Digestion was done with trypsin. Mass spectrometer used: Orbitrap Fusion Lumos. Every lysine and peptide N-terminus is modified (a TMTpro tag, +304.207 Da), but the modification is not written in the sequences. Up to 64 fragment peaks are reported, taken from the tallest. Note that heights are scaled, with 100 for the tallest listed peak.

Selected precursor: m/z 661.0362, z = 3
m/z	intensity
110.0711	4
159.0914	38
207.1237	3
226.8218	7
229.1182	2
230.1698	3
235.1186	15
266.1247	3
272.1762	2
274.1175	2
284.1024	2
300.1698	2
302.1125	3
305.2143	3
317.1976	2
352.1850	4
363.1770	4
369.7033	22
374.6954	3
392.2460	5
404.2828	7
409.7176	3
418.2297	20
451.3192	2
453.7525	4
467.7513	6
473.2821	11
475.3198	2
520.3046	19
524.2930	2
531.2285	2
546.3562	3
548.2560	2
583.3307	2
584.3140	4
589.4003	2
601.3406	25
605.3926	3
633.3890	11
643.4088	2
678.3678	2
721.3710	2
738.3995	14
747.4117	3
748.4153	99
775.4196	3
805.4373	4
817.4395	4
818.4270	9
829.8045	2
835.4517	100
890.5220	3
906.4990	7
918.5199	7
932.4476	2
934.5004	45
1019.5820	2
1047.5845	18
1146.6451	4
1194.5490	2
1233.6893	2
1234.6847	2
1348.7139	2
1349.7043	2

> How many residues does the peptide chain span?
Residues: 14.

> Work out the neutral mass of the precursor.
1980.087 Da = 3 × (m/z − 1.00728).

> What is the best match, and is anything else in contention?
- SQLDWLVPHQANLR (very high, 99%)

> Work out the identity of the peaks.
- 110.0711: H immonium
- 159.0914: W immonium
- 207.1237: internal PH-28
- 229.1182: internal LD
- 235.1186: internal PH
- 266.1247: internal HQ
- 272.1762: internal WL-28
- 274.1175: internal DW-28
- 300.1698: internal WL
- 302.1125: internal DW
- 305.2143: whole tag
- 363.1770: internal PHQ
- 369.7033: y6(2+)
- 392.2460: b1
- 409.7176: y7-17(2+)
- 418.2297: y7(2+)
- 473.2821: y4
- 520.3046: b2
- 548.2560: internal PHQAN
- 584.3140: y5-17
- 601.3406: y5
- 605.3926: a3
- 633.3890: b3
- 721.3710: y6-17
- 738.3995: y6
- 748.4153: b4
- 818.4270: y7-17
- 835.4517: y7
- 906.4990: a5
- 934.5004: b5
- 1019.5820: a6
- 1047.5845: b6
- 1146.6451: b7
- 1233.6893: y10
- 1234.6847: y10 iso1
- 1348.7139: y11

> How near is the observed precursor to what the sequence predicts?
That is an error of +0.1 ppm, since the calculated m/z is 661.0361.

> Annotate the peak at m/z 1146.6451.
The peak at m/z 1146.6451 belongs to b7, i.e. the first 7 residues (SQLDWLV), charge 1+.

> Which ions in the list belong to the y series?
y4, y5, y6, y7, y10 and y11.

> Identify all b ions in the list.
b1, b2, b3, b4, b5, b6 and b7.